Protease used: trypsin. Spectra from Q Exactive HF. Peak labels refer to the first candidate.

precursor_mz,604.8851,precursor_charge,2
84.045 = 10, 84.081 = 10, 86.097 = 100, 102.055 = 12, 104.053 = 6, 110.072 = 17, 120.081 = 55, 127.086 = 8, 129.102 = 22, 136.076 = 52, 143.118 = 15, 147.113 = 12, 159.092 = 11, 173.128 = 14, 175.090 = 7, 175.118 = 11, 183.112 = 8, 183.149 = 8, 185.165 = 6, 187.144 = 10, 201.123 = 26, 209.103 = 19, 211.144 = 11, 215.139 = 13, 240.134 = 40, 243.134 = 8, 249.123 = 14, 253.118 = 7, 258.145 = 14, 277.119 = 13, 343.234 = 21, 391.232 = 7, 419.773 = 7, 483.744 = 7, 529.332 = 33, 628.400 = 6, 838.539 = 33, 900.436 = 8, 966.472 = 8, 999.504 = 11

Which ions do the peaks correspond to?
84.081	imm(K-NH3)
86.097	imm(L/I)
129.102	y1-H2O
147.113	y1
173.128	a2
183.112	b2-H2O
183.149	internal IP-CO
201.123	b2
211.144	internal IP
240.134	b3-H2O
258.145	b3
419.773	y8++
529.332	y5
628.400	y6
838.539	y8

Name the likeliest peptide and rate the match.
VTGIPIVPLATK [99%]

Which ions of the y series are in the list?
y1, y5, y6 and y8.